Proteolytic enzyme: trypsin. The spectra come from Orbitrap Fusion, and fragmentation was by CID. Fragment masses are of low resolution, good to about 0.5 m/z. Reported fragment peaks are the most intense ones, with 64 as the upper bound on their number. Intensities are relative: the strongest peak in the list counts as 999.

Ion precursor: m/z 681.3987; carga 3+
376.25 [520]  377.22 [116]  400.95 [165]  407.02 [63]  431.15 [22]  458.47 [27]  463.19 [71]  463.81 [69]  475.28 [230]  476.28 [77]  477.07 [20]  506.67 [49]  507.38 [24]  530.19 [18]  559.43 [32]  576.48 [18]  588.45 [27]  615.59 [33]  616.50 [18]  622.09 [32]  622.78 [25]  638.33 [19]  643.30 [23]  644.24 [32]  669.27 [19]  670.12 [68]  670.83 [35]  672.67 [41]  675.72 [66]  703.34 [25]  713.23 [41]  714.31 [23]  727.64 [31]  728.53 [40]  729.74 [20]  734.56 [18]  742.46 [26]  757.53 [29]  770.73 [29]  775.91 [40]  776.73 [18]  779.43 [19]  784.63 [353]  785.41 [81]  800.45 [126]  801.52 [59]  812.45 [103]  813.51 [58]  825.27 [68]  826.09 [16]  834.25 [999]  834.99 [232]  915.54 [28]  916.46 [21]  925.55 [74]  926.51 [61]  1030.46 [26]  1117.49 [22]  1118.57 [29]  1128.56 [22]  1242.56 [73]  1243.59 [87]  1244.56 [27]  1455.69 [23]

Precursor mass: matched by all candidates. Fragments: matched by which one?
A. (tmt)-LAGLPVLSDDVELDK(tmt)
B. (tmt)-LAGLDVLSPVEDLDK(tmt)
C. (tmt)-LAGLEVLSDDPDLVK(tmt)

Option C: (tmt)-LAGLEVLSDDPDLVK(tmt). b and y ions with a match: 2 for A, 5 for B and 17 for C.

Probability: 0.99
Peaks accounted for: y1 376.25, y1 isotope 377.22, y5++ 400.95, y2 475.28, y2 isotope 476.28, y8++ 559.43, y3 588.45, y4 703.34, b13++ 784.63, y5 800.45, y5 isotope 801.52, b6 812.45, b6 isotope 813.51, b14++ 834.25, y6 915.54, y6 isotope 916.46, b7 925.55, y7 1030.46, y8 1117.49, b10 1242.56